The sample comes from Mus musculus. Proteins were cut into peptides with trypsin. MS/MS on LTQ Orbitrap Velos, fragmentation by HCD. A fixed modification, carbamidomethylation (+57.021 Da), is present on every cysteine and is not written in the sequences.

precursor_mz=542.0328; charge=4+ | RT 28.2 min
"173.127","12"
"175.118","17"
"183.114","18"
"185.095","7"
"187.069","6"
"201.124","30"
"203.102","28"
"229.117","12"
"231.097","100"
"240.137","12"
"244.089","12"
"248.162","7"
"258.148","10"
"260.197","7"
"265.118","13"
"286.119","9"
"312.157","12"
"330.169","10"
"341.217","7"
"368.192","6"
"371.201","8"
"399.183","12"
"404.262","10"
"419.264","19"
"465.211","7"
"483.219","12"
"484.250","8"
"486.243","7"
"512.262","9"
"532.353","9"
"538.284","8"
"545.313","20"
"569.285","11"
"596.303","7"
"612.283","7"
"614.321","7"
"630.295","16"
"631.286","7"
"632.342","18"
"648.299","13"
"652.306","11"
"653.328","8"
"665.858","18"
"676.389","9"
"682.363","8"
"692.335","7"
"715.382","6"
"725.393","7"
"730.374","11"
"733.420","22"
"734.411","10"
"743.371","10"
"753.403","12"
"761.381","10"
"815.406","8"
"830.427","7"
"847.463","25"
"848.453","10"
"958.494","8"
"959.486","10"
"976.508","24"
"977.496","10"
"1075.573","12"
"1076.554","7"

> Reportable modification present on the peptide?
No modifications to list.

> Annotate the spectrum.
y4 = 419.264; y5 = 532.353; y7 = 676.389; y8 = 733.420; y9 = 847.463; y10 = 976.508; y11 = 1075.573; y11++ = 538.284; y13++ = 653.328; b2 = 258.148; b6 = 648.299; b7 = 761.381; y9-NH3 = 830.427; y10-H2O = 958.494; y10-NH3 = 959.486; b2-H2O = 240.137; b4-H2O = 368.192; b4-NH3++ = 185.095; b5-H2O = 483.219; b6-H2O = 630.295; b7-H2O = 743.371; int. VTE-H2O = 312.157; int. VTE = 330.169

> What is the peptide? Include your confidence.
EKGADFLVTEVENGGSLGSKK
Estimated probability: 0.99

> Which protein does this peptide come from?
Pyruvate kinase PKM (Pkm, P52480), residues 187 to 207.

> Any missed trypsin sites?
2 left uncut: after K2 and K20.